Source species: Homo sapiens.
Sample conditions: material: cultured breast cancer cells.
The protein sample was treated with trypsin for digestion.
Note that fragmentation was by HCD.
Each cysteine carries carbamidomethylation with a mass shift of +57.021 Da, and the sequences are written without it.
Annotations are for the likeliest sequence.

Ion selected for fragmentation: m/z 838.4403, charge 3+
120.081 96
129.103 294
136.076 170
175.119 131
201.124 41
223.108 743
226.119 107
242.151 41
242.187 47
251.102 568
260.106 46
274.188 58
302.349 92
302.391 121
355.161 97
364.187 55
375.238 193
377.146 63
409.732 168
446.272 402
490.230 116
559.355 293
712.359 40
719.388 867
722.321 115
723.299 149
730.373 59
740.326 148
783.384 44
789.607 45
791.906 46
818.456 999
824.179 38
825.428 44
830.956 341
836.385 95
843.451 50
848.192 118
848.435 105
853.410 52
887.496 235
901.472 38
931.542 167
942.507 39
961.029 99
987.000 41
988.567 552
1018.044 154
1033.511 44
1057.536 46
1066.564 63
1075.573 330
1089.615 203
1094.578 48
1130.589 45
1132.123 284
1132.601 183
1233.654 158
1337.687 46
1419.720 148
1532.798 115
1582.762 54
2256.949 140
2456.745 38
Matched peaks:
m/z 818.456: y7
m/z 719.388: y6
m/z 223.108: a2
m/z 251.102: b2
m/z 988.567: y9
m/z 446.272: y4
m/z 830.956: y16²⁺
m/z 1075.573: y20²⁺
m/z 559.355: y5
m/z 1132.123: y21²⁺
m/z 887.496: y17²⁺
m/z 1089.615: y10
m/z 375.238: y3
m/z 136.076: imm Y
m/z 409.732: y7²⁺
m/z 931.542: y8
m/z 1233.654: y12
m/z 1018.044: y19²⁺
m/z 723.299: b6-NH3
m/z 1419.720: y14
m/z 740.326: b6
m/z 175.119: y1
m/z 490.230: LDNF internal
m/z 1532.798: y15
m/z 722.321: b6-H2O
m/z 848.435: b16²⁺
m/z 961.029: y18²⁺
m/z 120.081: imm F
m/z 836.385: b7-NH3
m/z 1066.564: y20-H2O²⁺
m/z 377.146: DNF internal
m/z 274.188: y2
m/z 364.187: b3
m/z 1582.762: b15
m/z 853.410: b7
m/z 1094.578: b9
m/z 242.187: IK internal
m/z 260.106: VC internal
m/z 791.906: b15²⁺
m/z 1337.687: b12
m/z 783.384: b15-NH3²⁺
m/z 201.124: TV internal
Interpretation: SYLDNFIKIGEGSTGIVCIATVR
ID confidence: 99%
Competing matches: n/a
Source protein: Serine/threonine-protein kinase PAK 4 (PAK4, O96013)